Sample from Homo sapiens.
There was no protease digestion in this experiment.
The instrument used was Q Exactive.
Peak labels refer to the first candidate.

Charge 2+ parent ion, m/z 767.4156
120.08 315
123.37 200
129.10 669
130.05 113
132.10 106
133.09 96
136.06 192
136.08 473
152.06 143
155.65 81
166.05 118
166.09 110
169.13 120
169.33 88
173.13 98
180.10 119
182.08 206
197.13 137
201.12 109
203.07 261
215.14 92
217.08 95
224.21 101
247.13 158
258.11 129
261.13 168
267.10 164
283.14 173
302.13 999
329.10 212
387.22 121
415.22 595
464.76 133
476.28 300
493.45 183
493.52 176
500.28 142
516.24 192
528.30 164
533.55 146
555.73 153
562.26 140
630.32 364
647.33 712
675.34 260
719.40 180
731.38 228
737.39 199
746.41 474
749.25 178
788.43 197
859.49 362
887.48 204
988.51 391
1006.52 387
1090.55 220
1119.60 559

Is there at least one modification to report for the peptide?
Reportable modification: yes; oxidation on M6.

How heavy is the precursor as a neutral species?
Subtract 1.00728 from the m/z and multiply the result by 2: 1532.817 Da.

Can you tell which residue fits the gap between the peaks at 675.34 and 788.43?
The step is 113.09; leucine or isoleucine (L/I) has residue mass 113.08 and matches it.

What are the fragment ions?
y1 +L at 132.10, y2 +D at 247.13, y4 +KT at 476.28, y6 +GN at 647.33, y7 +V at 746.41, y8 +L at 859.49, y9 +M[Oxidation] at 1006.52, y10 +I at 1119.60, b2 +SD at 203.07, b3 +V at 302.13, b4 +I at 415.22, b5 +I at 528.30, b6 +M[Oxidation] at 675.34, b7 +L at 788.43, b8 +V at 887.48, y6-NH3 at 630.32, y9-H2O at 988.51, a4 at 387.22, internal TD at 217.08, internal IM[Oxidation] at 261.13

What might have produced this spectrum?
SDVIIM[Oxidation]LVGNKTDL
Certainty: very strong, 99%

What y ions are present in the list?
y1, y2, y4, y6, y7, y8, y9 and y10.

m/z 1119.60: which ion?
m/z 1119.60 is due to y10, that is, the last 10 residues (IMLVGNKTDL), charge 1+.